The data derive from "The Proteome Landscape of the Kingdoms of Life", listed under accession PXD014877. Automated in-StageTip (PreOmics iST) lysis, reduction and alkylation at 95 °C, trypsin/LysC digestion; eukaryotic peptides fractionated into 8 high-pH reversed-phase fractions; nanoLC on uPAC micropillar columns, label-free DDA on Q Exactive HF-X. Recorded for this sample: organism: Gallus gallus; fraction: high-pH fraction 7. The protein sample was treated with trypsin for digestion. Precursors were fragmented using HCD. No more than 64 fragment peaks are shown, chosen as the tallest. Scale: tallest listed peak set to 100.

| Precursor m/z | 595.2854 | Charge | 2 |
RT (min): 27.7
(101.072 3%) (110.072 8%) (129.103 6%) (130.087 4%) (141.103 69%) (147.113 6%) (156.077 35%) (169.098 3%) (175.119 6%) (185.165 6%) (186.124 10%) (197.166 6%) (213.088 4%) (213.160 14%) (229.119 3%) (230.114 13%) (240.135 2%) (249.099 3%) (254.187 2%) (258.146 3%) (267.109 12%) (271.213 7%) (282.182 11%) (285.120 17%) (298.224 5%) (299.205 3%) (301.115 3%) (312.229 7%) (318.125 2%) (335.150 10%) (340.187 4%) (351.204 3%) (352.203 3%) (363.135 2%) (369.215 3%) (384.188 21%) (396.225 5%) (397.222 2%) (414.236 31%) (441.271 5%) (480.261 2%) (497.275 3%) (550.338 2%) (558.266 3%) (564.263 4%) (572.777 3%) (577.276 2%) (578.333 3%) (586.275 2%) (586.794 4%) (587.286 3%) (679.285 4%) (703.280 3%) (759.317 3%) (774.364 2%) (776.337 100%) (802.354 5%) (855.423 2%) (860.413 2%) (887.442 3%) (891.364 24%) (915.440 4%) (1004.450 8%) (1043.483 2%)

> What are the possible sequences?
K[+57.0215]LDPGSAEC[+57.0215]R [85%]; alternatively [+57.0215]-KLDPGSAEC[+57.0215]R [5%]
The peaks do not settle the modification site.

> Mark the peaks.
175.119 y1, 271.213 a2, 282.182 b2-NH3, 299.205 b2, 318.125 y2-NH3, 335.150 y2, 396.225 b3-H2O, 414.236 b3, 586.275 prec-H2O++, 679.285 y6, 759.317 y7-NH3, 776.337 y7, 855.423 b8, 891.364 y8, 1004.450 y9

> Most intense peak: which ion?
m/z 776.337 represents y7, namely the last 7 residues (PGSAECR), charge 1+.